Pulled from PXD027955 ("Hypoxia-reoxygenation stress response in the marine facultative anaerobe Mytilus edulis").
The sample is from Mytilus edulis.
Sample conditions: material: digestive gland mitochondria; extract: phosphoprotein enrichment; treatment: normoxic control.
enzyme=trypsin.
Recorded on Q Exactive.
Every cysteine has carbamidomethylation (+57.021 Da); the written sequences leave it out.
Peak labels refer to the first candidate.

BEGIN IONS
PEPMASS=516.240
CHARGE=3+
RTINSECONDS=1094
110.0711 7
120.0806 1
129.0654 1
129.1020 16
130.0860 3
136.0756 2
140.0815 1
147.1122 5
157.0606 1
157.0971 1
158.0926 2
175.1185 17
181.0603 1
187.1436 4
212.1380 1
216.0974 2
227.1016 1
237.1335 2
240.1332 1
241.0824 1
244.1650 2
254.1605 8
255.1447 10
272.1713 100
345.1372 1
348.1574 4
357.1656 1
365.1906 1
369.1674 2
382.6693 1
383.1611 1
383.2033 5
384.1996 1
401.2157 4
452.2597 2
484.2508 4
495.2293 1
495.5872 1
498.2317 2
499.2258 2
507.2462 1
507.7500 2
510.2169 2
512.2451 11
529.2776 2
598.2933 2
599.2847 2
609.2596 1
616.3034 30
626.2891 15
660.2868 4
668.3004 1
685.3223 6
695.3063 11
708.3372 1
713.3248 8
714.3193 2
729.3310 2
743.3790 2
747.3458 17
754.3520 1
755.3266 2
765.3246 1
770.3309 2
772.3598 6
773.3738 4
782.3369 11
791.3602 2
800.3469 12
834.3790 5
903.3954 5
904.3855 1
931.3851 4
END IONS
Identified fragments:
* 175.1185 = y1
* 272.1713 = y2
* 401.2157 = y3
* 616.3034 = y5
* 747.3458 = y6
* 834.3790 = y7
* 254.1605 = b2
* 383.2033 = b3
* 512.2451 = b4
* 626.2891 = b5
* 713.3248 = b6
* 357.1656 = b6++
* 800.3469 = b7
* 931.3851 = b8
* 158.0926 = y1-NH3
* 255.1447 = y2-NH3
* 498.2317 = y4-NH3
* 598.2933 = y5-H2O
* 599.2847 = y5-NH3
* 729.3310 = y6-H2O
* 903.3954 = y8-H2O
* 904.3855 = y8-NH3
* 237.1335 = b2-NH3
* 365.1906 = b3-H2O
* 609.2596 = b5-NH3
* 695.3063 = b6-H2O
* 348.1574 = b6-H2O++
* 782.3369 = b7-H2O
* 484.2508 = a4
* 685.3223 = a6
* 772.3598 = a7
* 216.0974 = int. TN
* 227.1016 = int. PE
* 345.1372 = int. TNE
Likeliest peptide: RPEENSSMTNEPR
Match probability: 90%
Modifications: none; Molecular formula: C60H99N21O25S; Calculated mass: 1545.6842 Da; Explained intensity: 78%; Bond coverage: 10 of 12; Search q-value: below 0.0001; Stretches of unproven order: R1-P2, T9-N10